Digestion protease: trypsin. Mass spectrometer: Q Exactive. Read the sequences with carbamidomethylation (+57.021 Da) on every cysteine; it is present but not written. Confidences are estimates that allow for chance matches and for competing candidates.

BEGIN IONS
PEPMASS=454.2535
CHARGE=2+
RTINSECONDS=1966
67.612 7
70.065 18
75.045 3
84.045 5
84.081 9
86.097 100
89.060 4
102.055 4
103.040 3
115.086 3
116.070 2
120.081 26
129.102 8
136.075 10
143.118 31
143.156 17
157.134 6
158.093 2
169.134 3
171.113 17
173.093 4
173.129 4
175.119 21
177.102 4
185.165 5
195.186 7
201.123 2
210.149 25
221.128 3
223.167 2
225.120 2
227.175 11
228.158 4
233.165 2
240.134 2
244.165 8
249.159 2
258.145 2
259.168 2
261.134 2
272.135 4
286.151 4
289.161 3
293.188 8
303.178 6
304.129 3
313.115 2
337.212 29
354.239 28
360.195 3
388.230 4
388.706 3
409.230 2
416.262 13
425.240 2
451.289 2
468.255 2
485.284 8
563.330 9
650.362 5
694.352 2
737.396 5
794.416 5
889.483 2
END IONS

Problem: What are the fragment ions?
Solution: immonium Q-17 = 84.045; immonium L/I = 86.097; immonium F = 120.081; a2 = 143.118; y1-17 = 158.093; b2 = 171.113; y1 = 175.119; b3-18 = 240.134; b3 = 258.145; y2-17 = 286.151; y2 = 303.178; y6-18(2+) = 360.195; y7-18(2+) = 388.706; y3 = 416.262; y4 = 563.330; y5 = 650.362; y6 = 737.396; y7 = 794.416

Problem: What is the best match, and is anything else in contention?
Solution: LGSSFLQR (almost certain)